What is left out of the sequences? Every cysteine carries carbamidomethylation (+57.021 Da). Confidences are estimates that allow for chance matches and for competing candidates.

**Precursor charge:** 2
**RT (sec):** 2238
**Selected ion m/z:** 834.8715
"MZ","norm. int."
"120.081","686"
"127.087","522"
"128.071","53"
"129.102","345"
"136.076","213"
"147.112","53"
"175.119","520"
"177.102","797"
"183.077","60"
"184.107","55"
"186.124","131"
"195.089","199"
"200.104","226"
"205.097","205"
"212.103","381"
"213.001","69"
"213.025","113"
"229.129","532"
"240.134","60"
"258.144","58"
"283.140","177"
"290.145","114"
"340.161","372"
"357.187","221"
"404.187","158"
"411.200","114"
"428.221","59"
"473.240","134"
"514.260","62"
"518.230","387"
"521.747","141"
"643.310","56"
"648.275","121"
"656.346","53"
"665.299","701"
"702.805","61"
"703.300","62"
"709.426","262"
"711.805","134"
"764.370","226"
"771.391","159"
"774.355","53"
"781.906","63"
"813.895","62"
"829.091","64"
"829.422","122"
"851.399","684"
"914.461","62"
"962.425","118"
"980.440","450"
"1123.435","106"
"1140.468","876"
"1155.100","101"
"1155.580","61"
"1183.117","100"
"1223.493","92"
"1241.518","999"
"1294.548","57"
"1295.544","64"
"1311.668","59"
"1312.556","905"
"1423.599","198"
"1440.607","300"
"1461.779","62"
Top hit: GK(carb)QATCESVFNNDR
Estimated confidence: low
Other contenders: (carb)-GKQATCESVFNNDR - very low
Source protein: Uncharacterized protein (DPMN_118122, A0A9D4JN80)
Location: 98-111
Taxon: Dreissena polymorpha
Identified fragments (first sequence): 175.119 -> y1 | 290.145 -> y2 | 404.187 -> y3 | 518.230 -> y4 | 665.299 -> y5 | 764.370 -> y6 | 851.399 -> y7 | 980.440 -> y8 | 1140.468 -> y9 | 1241.518 -> y10 | 1312.556 -> y11 | 1440.607 -> y12 | 229.129 -> b2 | 357.187 -> b3 | 428.221 -> b4 | 648.275 -> y5-17 | 962.425 -> y8-18 | 1123.435 -> y9-17 | 1294.548 -> y11-18 | 1423.599 -> y12-17 | 711.805 -> y12-18(2+) | 212.103 -> b2-17 | 340.161 -> b3-17 | 411.200 -> b4-17 | 200.104 -> QA internal | 120.081 -> F immonium | 1295.544 -> y11-18 M+1

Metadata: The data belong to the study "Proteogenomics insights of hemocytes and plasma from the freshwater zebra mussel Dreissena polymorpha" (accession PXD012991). organism=Dreissena polymorpha. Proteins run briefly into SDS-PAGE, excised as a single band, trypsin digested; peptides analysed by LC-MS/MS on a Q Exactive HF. Enzymatic digestion was performed using trypsin.